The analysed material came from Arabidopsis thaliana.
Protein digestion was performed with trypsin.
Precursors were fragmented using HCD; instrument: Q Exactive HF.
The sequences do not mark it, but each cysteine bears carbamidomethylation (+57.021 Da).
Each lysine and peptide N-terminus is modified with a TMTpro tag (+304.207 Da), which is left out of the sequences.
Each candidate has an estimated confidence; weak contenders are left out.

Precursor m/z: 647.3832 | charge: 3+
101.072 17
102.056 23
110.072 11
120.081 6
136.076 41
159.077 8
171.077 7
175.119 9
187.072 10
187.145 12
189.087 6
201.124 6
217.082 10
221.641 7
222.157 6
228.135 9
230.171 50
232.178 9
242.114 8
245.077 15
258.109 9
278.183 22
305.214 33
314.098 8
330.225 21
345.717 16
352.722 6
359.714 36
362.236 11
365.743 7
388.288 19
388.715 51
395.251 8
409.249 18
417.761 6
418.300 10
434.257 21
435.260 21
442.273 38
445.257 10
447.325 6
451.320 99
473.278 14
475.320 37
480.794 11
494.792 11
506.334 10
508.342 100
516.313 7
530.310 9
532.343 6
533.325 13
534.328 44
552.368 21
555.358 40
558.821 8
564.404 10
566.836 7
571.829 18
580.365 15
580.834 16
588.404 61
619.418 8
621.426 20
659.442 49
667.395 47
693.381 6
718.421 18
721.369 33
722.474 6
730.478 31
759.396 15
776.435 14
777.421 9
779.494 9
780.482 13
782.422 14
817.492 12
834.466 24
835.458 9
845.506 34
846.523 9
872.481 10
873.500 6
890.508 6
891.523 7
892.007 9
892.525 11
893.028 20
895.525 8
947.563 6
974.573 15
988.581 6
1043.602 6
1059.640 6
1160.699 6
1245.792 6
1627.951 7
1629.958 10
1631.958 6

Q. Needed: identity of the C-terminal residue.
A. That is lysine (K).

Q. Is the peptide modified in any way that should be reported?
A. No reportable modification.

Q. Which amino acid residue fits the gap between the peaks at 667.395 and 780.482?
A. The observed gap, 113.087, agrees with the residue mass of leucine or isoleucine (L/I), 113.084.

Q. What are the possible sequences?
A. AREDLVATLSEK (confident)

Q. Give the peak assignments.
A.
451.32: y1
388.72: b4²⁺
667.40: y3
305.21: cleaved tag
102.06: Imm-E
571.83: b8-H2O²⁺
580.83: b8²⁺
759.40: b4-NH3
580.37: y2
780.48: y4
494.79: b6²⁺
872.48: b5-NH3
445.26: b5²⁺
530.31: b7²⁺
988.58: b6
Likely also present: GILAADESTGTIGK, 3+, precursor 647.71. Ions: b2 475.32, y2 508.34, b3 588.40, y3 621.43, b4 659.44, y4 722.47, b5 730.48, y5 779.49, b6 845.51